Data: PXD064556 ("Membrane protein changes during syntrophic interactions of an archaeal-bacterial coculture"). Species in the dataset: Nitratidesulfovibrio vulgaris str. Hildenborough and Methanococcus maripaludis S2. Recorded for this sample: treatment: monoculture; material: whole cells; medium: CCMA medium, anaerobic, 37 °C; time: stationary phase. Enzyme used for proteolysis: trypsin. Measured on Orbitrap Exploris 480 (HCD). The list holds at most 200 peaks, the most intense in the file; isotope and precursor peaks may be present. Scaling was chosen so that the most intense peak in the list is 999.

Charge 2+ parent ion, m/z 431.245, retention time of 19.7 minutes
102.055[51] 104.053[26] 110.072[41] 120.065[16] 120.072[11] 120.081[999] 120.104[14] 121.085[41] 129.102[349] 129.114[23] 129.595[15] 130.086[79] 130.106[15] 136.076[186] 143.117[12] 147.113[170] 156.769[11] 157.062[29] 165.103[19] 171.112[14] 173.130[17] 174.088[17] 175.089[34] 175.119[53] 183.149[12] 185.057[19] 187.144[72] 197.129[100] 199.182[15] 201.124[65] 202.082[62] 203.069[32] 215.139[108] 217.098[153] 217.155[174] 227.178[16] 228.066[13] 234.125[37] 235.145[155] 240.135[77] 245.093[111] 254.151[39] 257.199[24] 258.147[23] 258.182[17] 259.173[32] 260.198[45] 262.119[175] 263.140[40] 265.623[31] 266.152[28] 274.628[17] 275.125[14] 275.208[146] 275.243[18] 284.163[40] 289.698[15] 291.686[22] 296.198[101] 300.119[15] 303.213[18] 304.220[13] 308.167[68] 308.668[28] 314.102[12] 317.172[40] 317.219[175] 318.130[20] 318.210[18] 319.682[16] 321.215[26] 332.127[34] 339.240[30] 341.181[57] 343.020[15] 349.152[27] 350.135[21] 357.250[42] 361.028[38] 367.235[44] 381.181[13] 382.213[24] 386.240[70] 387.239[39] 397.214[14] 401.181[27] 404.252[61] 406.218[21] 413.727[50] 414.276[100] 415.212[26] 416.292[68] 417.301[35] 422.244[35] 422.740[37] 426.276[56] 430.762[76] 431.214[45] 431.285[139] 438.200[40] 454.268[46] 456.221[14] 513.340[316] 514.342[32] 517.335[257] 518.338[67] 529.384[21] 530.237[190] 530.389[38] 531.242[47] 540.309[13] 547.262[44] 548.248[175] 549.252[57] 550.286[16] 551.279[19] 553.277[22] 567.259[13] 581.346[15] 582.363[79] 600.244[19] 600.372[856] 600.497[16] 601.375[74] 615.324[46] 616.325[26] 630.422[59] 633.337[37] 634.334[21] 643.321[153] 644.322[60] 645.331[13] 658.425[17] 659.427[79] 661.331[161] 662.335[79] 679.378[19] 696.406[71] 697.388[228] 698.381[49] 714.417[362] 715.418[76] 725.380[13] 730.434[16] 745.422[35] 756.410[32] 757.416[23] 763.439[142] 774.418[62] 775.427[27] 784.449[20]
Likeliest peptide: FNSPVGIK
Conf.: high
Calculated monoisotopic mass: 860.4756 Da | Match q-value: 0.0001 | Source protein: Uncharacterized protein (MMP0042, Q6M175) | Species: Methanococcus maripaludis | Measured neutral mass: 860.475 Da
Ion assignments: 147.113 = y1; 260.198 = y2; 317.219 = y3; 416.292 = y4; 513.340 = y5; 600.372 = y6; 714.417 = y7; 262.119 = b2; 349.152 = b3; 129.102 = y1-18; 130.086 = y1-17; 582.363 = y6-18; 291.686 = y6-18^2+; 696.406 = y7-18; 697.388 = y7-17; 245.093 = b2-17; 332.127 = b3-17; 234.125 = a2; 422.244 = precursor-18^2+; 143.117 = int GI-28; 171.112 = int GI; 174.088 = int NS-28; 197.129 = int PV; 202.082 = int NS; 254.151 = int PVG; 266.152 = int SPV-18; 284.163 = int SPV; 341.181 = int SPVG; 367.235 = int PVGI; 120.081 = immonium F; 121.085 = immonium F isotope; 514.342 = y5 isotope; 601.375 = y6 isotope; 715.418 = y7 isotope